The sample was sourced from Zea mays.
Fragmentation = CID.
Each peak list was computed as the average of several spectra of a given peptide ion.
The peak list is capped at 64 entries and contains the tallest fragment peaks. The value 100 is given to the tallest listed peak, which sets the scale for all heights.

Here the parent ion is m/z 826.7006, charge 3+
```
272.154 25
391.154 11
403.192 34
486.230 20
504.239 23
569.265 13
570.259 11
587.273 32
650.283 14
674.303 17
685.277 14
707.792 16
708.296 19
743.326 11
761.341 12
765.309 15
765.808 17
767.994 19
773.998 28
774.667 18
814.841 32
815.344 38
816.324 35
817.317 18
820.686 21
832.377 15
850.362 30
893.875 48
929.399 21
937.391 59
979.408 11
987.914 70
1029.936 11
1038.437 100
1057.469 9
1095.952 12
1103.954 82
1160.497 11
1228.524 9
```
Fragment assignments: 570.259 = y4; 685.277 = y5; 816.324 = y6; 929.399 = y7; 1057.469 = y8; 1228.524 = y10; 650.283 = y11^2+; 707.792 = y12^2+; 765.309 = y13^2+; 814.841 = y14^2+; 850.362 = y15^2+; 893.875 = y16^2+; 937.391 = y17^2+; 987.914 = y18^2+; 1038.437 = y19^2+; 1103.954 = y20^2+; 1160.497 = y21^2+; 773.998 = y21^3+; 272.154 = b3; 403.192 = b4; 504.239 = b5; 979.408 = y18-NH3^2+; 1029.936 = y19-NH3^2+; 486.230 = b5-H2O; 587.273 = b6-H2O; 674.303 = b7-H2O; 761.341 = b8-H2O; 832.377 = b9-H2O; 820.686 = p-H2O^3+; 708.296 = y12^2+ iso1; 765.808 = y13^2+ iso1; 815.344 = y14^2+ iso1; 817.317 = y6 iso1
Candidate peptides: {"SAIMTTSSAVDN(+0.98)AGNQIMDEEHR": "secure"}
PTMs: deamidation on N12 | Theoretical neutral mass: 2477.0799 Da | Intensity explained: 92% | Bond coverage: 17 of 22